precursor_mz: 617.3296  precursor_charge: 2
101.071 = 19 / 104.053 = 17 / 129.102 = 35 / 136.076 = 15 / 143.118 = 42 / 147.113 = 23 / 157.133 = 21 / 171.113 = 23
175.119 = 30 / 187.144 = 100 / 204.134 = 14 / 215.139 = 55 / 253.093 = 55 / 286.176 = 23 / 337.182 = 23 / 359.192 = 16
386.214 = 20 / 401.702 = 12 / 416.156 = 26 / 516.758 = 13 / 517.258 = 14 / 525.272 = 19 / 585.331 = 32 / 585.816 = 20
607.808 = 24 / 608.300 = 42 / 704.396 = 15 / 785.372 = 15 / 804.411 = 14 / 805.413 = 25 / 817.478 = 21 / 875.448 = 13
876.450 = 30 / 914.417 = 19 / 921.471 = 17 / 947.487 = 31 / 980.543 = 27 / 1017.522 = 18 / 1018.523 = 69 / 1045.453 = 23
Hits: {"ALQAAM(ox)DKIEK": "90%"}
Modifications: oxidation on M6
Formula: C52H92N14O18S
Precursor error: +1.0 ppm
Bonds covered: 3 of 10
Protein match: Protein RecA (recA, A0A139KLR0)
Location: 23-33
Organism: Bacteroides intestinalis
Stretches of unproven order: A1-L2, A4-E10
Explained peaks:
* 147.11 = y1
* 921.47 = y8
* 525.27 = y9^2
* 129.10 = y1-H2O
* 516.76 = y9-NH3^2
* 157.13 = a2
* 585.33 = prec-CH4SO^2
* 101.07 = imm Q
* 104.05 = imm M
* 517.26 = y9-NH3^2 iso1

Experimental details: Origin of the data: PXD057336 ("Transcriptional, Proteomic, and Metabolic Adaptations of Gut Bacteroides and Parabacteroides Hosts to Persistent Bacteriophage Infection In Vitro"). Enzyme: trypsin. Peptides were fragmented with HCD and the spectra were recorded on Orbitrap Exploris 480.